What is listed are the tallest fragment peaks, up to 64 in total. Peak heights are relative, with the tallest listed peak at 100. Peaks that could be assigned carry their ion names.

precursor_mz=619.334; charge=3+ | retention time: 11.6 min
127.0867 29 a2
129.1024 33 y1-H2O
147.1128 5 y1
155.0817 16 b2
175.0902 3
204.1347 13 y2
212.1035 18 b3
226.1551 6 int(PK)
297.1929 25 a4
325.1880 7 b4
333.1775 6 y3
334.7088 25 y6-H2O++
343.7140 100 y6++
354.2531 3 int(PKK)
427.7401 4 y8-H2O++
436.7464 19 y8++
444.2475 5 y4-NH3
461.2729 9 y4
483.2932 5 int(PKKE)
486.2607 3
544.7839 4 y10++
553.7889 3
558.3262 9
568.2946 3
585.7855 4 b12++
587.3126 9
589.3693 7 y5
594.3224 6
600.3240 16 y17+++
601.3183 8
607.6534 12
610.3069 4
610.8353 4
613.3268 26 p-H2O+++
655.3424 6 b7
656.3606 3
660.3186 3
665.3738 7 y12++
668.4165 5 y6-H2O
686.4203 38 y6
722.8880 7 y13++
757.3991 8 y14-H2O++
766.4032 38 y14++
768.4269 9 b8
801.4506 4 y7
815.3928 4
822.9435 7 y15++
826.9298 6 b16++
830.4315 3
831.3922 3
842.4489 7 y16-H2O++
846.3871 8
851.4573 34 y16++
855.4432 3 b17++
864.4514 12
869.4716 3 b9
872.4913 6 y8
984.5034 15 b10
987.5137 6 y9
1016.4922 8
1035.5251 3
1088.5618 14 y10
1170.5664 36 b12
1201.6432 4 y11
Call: GPGLSDKITDADPKKEGK
Estimated probability: 99%
Runners-up: none
Modified residues: none
Calculated mass: 1854.9687 Da
Neutral mass: 1854.980 Da
Residues whose order the peaks leave open: none

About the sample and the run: Species listed for the study: Nitratidesulfovibrio vulgaris str. Hildenborough and Methanococcus maripaludis S2. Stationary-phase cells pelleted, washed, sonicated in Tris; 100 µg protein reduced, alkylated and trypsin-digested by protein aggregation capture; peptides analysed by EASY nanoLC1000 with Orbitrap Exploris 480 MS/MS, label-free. Sample details: treatment: monoculture; material: whole cells; medium: CCMA medium, anaerobic, 37 °C; time: stationary phase. For digestion, trypsin was used. Tandem mass spectra were obtained on Orbitrap Exploris 480 by means of HCD fragmentation.